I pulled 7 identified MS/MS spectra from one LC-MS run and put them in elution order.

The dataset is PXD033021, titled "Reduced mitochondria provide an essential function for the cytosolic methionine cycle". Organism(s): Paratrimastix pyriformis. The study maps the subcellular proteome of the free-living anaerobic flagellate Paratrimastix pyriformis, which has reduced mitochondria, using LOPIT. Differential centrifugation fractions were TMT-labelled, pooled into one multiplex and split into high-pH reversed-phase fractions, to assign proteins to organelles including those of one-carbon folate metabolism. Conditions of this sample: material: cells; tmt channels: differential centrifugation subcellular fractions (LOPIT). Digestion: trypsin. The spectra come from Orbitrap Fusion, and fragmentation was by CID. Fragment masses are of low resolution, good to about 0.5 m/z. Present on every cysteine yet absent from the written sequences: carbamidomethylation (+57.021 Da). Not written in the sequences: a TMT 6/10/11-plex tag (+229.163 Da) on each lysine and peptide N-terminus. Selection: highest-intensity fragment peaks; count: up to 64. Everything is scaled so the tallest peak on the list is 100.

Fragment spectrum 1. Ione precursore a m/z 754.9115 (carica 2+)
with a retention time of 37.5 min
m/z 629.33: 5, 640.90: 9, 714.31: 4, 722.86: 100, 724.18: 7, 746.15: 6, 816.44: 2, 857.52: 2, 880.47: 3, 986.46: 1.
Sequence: RQDVEEM[Oxidation]K
ID confidence: strong
Modifications: oxidation on M7
Formula: C57[13C]8H111N15[15N]2O21S
Neutral mass: 1507.808 Da
Labelled peaks:
m/z 629.33: 5 <b3>, 640.90: 9 <unassigned>, 714.31: 4 <unassigned>, 722.86: 100 <unassigned>, 724.18: 7 <unassigned>, 746.15: 6 <precursor-H2O^2>, 816.44: 2 <unassigned>, 857.52: 2 <b5>, 880.47: 3 <y5>, 986.46: 1 <b6>.

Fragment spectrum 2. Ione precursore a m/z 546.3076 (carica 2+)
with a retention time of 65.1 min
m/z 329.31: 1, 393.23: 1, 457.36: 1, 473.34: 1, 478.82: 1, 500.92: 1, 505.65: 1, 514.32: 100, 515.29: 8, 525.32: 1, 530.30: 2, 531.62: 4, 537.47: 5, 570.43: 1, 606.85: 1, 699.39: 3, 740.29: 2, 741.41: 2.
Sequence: NILEM[Oxidation]AR
ID confidence: strong
Modifications: oxidation on M5
Formula: C43[13C]4H83N12[15N]O14S
From protein: Nucleolar protein 56 (PAPYR_10545, A0ABQ8UBD6)
Organism: Paratrimastix pyriformis
Neutral mass: 1090.601 Da
Labelled peaks:
m/z 329.31: 1 <unassigned>, 393.23: 1 <unassigned>, 457.36: 1 <unassigned>, 473.34: 1 <unassigned>, 478.82: 1 <unassigned>, 500.92: 1 <unassigned>, 505.65: 1 <unassigned>, 514.32: 100 <unassigned>, 515.29: 8 <unassigned>, 525.32: 1 <unassigned>, 530.30: 2 <unassigned>, 531.62: 4 <unassigned>, 537.47: 5 <precursor-H2O^2>, 570.43: 1 <unassigned>, 606.85: 1 <unassigned>, 699.39: 3 <b4>, 740.29: 2 <unassigned>, 741.41: 2 <unassigned>.

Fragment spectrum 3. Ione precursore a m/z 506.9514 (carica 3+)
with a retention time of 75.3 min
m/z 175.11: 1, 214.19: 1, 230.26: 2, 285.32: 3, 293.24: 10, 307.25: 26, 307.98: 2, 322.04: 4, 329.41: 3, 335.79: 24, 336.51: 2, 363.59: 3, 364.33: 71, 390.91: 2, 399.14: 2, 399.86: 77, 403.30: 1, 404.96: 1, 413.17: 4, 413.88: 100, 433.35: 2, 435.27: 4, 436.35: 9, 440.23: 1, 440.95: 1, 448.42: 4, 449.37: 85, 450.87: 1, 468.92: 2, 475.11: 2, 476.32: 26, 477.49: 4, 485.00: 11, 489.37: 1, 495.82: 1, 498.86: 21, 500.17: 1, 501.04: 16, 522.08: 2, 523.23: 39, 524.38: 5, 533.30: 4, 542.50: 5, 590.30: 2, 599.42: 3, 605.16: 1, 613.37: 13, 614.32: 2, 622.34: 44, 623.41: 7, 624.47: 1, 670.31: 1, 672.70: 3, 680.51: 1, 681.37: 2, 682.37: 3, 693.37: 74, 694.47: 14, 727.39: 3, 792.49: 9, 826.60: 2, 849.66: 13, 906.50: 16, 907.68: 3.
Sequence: VFHGGVAVSNFR
ID confidence: very strong
Modifications: only the fixed ones
Formula: C67[13C]4H108N19[15N]O17
From protein: ornithine carbamoyltransferase (PAPYR_676, M4QW99)
Organism: Paratrimastix pyriformis
Neutral mass: 1517.832 Da
Labelled peaks:
m/z 175.11: 1 <unassigned>, 214.19: 1 <unassigned>, 230.26: 2 <unassigned>, 285.32: 3 <unassigned>, 293.24: 10 <unassigned>, 307.25: 26 <b3^2>, 307.98: 2 <unassigned>, 322.04: 4 <unassigned>, 329.41: 3 <unassigned>, 335.79: 24 <b4^2>, 336.51: 2 <unassigned>, 363.59: 3 <unassigned>, 364.33: 71 <b5^2>, 390.91: 2 <unassigned>, 399.14: 2 <unassigned>, 399.86: 77 <unassigned>, 403.30: 1 <unassigned>, 404.96: 1 <unassigned>, 413.17: 4 <unassigned>, 413.88: 100 <b6^2>, 433.35: 2 <unassigned>, 435.27: 4 <unassigned>, 436.35: 9 <y3>, 440.23: 1 <unassigned>, 440.95: 1 <unassigned>, 448.42: 4 <unassigned>, 449.37: 85 <b7^2>, 450.87: 1 <unassigned>, 468.92: 2 <unassigned>, 475.11: 2 <unassigned>, 476.32: 26 <b2>, 477.49: 4 <b2+i>, 485.00: 11 <unassigned>, 489.37: 1 <unassigned>, 495.82: 1 <unassigned>, 498.86: 21 <b8^2>, 500.17: 1 <unassigned>, 501.04: 16 <precursor-H2O^3>, 522.08: 2 <unassigned>, 523.23: 39 <y4>, 524.38: 5 <y4+i>, 533.30: 4 <b9-H2O^2>, 542.50: 5 <b9^2>, 590.30: 2 <b10-H2O^2>, 599.42: 3 <b10^2>, 605.16: 1 <unassigned>, 613.37: 13 <b3>, 614.32: 2 <b3+i>, 622.34: 44 <y5>, 623.41: 7 <y5+i>, 624.47: 1 <unassigned>, 670.31: 1 <unassigned>, 672.70: 3 <unassigned>, 680.51: 1 <unassigned>, 681.37: 2 <unassigned>, 682.37: 3 <unassigned>, 693.37: 74 <y6>, 694.47: 14 <y6+i>, 727.39: 3 <b5>, 792.49: 9 <y7>, 826.60: 2 <unassigned>, 849.66: 13 <y8>, 906.50: 16 <y9>, 907.68: 3 <y9+i>.

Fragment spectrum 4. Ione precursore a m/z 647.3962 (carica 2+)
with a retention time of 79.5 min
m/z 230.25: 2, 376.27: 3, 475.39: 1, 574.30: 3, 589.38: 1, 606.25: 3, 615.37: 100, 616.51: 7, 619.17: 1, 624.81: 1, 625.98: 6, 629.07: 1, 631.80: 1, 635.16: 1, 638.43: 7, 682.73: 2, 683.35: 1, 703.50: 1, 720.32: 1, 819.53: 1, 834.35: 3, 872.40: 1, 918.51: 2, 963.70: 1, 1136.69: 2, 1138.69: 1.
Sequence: TM[Oxidation]LEVVK
ID confidence: strong
Modifications: oxidation on M2
Formula: C52[13C]8H106N10[15N]2O16S
Neutral mass: 1292.778 Da
Labelled peaks:
m/z 230.25: 2 <unassigned>, 376.27: 3 <y1>, 475.39: 1 <y2>, 574.30: 3 <unassigned>, 589.38: 1 <unassigned>, 606.25: 3 <unassigned>, 615.37: 100 <unassigned>, 616.51: 7 <unassigned>, 619.17: 1 <unassigned>, 624.81: 1 <unassigned>, 625.98: 6 <unassigned>, 629.07: 1 <unassigned>, 631.80: 1 <unassigned>, 635.16: 1 <unassigned>, 638.43: 7 <precursor-H2O^2>, 682.73: 2 <unassigned>, 683.35: 1 <unassigned>, 703.50: 1 <unassigned>, 720.32: 1 <unassigned>, 819.53: 1 <unassigned>, 834.35: 3 <unassigned>, 872.40: 1 <unassigned>, 918.51: 2 <b6>, 963.70: 1 <unassigned>, 1136.69: 2 <unassigned>, 1138.69: 1 <unassigned>.

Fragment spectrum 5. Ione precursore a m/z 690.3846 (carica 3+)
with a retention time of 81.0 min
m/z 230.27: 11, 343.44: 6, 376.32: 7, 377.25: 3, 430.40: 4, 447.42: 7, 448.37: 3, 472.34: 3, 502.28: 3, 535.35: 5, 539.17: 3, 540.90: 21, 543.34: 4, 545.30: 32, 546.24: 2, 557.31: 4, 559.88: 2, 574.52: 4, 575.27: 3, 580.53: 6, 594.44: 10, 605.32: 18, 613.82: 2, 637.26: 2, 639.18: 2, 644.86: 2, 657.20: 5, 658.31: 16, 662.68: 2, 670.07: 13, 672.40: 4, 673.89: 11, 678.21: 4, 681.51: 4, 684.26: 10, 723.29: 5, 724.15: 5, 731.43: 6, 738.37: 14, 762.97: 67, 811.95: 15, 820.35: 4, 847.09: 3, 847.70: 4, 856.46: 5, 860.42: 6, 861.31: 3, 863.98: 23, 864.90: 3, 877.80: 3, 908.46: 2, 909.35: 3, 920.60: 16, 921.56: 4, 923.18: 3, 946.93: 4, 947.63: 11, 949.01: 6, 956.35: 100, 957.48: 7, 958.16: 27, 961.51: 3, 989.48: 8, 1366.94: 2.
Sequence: LSDGEEEKEFAK
ID confidence: very strong
Modifications: only the fixed ones
Formula: C83[13C]12H152N17[15N]3O30
From protein: Palmitoyltransferase (PAPYR_3631, A0ABQ8UM32)
Organism: Paratrimastix pyriformis
Neutral mass: 2068.132 Da
Labelled peaks:
m/z 230.27: 11 <unassigned>, 343.44: 6 <b1>, 376.32: 7 <y1>, 377.25: 3 <unassigned>, 430.40: 4 <unassigned>, 447.42: 7 <y2>, 448.37: 3 <unassigned>, 472.34: 3 <unassigned>, 502.28: 3 <unassigned>, 535.35: 5 <unassigned>, 539.17: 3 <unassigned>, 540.90: 21 <y5^2>, 543.34: 4 <unassigned>, 545.30: 32 <b3>, 546.24: 2 <b3+i>, 557.31: 4 <unassigned>, 559.88: 2 <unassigned>, 574.52: 4 <unassigned>, 575.27: 3 <unassigned>, 580.53: 6 <unassigned>, 594.44: 10 <y3>, 605.32: 18 <y6^2>, 613.82: 2 <unassigned>, 637.26: 2 <unassigned>, 639.18: 2 <unassigned>, 644.86: 2 <unassigned>, 657.20: 5 <unassigned>, 658.31: 16 <unassigned>, 662.68: 2 <unassigned>, 670.07: 13 <y7^2>, 672.40: 4 <unassigned>, 673.89: 11 <b8^2>, 678.21: 4 <unassigned>, 681.51: 4 <unassigned>, 684.26: 10 <unassigned>, 723.29: 5 <unassigned>, 724.15: 5 <unassigned>, 731.43: 6 <b5>, 738.37: 14 <b9^2>, 762.97: 67 <y9^2>, 811.95: 15 <unassigned>, 820.35: 4 <unassigned>, 847.09: 3 <unassigned>, 847.70: 4 <b11^2>, 856.46: 5 <unassigned>, 860.42: 6 <b6>, 861.31: 3 <b6+i>, 863.98: 23 <y11^2>, 864.90: 3 <unassigned>, 877.80: 3 <unassigned>, 908.46: 2 <unassigned>, 909.35: 3 <unassigned>, 920.60: 16 <unassigned>, 921.56: 4 <unassigned>, 923.18: 3 <unassigned>, 946.93: 4 <unassigned>, 947.63: 11 <unassigned>, 949.01: 6 <unassigned>, 956.35: 100 <unassigned>, 957.48: 7 <unassigned>, 958.16: 27 <unassigned>, 961.51: 3 <unassigned>, 989.48: 8 <b7>, 1366.94: 2 <unassigned>.

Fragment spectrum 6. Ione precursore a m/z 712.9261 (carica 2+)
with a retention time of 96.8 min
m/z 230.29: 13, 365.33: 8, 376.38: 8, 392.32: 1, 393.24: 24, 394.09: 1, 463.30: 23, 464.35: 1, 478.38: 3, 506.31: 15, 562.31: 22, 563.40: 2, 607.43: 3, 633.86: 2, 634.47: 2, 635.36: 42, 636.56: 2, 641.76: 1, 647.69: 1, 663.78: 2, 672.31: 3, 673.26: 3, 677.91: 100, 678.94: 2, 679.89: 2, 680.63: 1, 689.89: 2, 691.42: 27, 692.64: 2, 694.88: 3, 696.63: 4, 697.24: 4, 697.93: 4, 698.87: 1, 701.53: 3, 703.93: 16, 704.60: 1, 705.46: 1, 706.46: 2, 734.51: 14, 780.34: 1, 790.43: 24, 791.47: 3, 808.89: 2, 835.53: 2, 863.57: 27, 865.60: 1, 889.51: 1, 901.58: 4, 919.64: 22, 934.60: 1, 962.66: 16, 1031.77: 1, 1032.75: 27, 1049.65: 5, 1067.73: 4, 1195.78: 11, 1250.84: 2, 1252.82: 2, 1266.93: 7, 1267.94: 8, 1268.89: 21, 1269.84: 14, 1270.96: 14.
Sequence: YLEVEVSK
ID confidence: very strong
Modifications: only the fixed ones
Formula: C60[13C]8H111N11[15N]2O19
From protein: RRM domain-containing protein (PAPYR_6800, A0ABQ8UEJ0)
Organism: Paratrimastix pyriformis
Neutral mass: 1423.838 Da
Labelled peaks:
m/z 230.29: 13 <unassigned>, 365.33: 8 <a1>, 376.38: 8 <y1>, 392.32: 1 <unassigned>, 393.24: 24 <b1>, 394.09: 1 <b1+i>, 463.30: 23 <y2>, 464.35: 1 <y2+i>, 478.38: 3 <a2>, 506.31: 15 <b2>, 562.31: 22 <y3>, 563.40: 2 <y3+i>, 607.43: 3 <a3>, 633.86: 2 <unassigned>, 634.47: 2 <unassigned>, 635.36: 42 <b3>, 636.56: 2 <unassigned>, 641.76: 1 <unassigned>, 647.69: 1 <unassigned>, 663.78: 2 <unassigned>, 672.31: 3 <unassigned>, 673.26: 3 <unassigned>, 677.91: 100 <unassigned>, 678.94: 2 <unassigned>, 679.89: 2 <unassigned>, 680.63: 1 <unassigned>, 689.89: 2 <unassigned>, 691.42: 27 <y4>, 692.64: 2 <unassigned>, 694.88: 3 <unassigned>, 696.63: 4 <unassigned>, 697.24: 4 <unassigned>, 697.93: 4 <unassigned>, 698.87: 1 <unassigned>, 701.53: 3 <unassigned>, 703.93: 16 <precursor-H2O^2>, 704.60: 1 <unassigned>, 705.46: 1 <unassigned>, 706.46: 2 <a4>, 734.51: 14 <b4>, 780.34: 1 <unassigned>, 790.43: 24 <y5>, 791.47: 3 <y5+i>, 808.89: 2 <unassigned>, 835.53: 2 <unassigned>, 863.57: 27 <b5>, 865.60: 1 <unassigned>, 889.51: 1 <unassigned>, 901.58: 4 <y6-H2O>, 919.64: 22 <y6>, 934.60: 1 <unassigned>, 962.66: 16 <b6>, 1031.77: 1 <unassigned>, 1032.75: 27 <y7>, 1049.65: 5 <b7>, 1067.73: 4 <unassigned>, 1195.78: 11 <unassigned>, 1250.84: 2 <unassigned>, 1252.82: 2 <unassigned>, 1266.93: 7 <unassigned>, 1267.94: 8 <unassigned>, 1268.89: 21 <unassigned>, 1269.84: 14 <unassigned>, 1270.96: 14 <unassigned>.

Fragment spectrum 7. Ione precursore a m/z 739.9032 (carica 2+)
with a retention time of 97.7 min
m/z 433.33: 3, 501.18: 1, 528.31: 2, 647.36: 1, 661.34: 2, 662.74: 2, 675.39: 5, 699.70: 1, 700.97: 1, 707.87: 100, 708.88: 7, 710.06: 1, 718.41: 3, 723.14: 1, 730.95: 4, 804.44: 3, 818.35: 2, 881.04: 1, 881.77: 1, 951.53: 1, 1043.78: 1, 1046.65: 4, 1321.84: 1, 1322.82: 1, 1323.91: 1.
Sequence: GQLFPSLANM[Oxidation]R
ID confidence: strong
Modifications: oxidation on M10
Formula: C62[13C]4H108N17[15N]O18S
From protein: Malic enzyme (PAPYR_8487, A0ABQ8UD51)
Organism: Paratrimastix pyriformis
Neutral mass: 1477.792 Da
Labelled peaks:
m/z 433.33: 3 <unassigned>, 501.18: 1 <unassigned>, 528.31: 2 <b3>, 647.36: 1 <unassigned>, 661.34: 2 <unassigned>, 662.74: 2 <unassigned>, 675.39: 5 <b4>, 699.70: 1 <unassigned>, 700.97: 1 <unassigned>, 707.87: 100 <unassigned>, 708.88: 7 <unassigned>, 710.06: 1 <unassigned>, 718.41: 3 <unassigned>, 723.14: 1 <unassigned>, 730.95: 4 <precursor-H2O^2>, 804.44: 3 <y7>, 818.35: 2 <unassigned>, 881.04: 1 <unassigned>, 881.77: 1 <unassigned>, 951.53: 1 <unassigned>, 1043.78: 1 <unassigned>, 1046.65: 4 <y9-H2O>, 1321.84: 1 <unassigned>, 1322.82: 1 <unassigned>, 1323.91: 1 <unassigned>.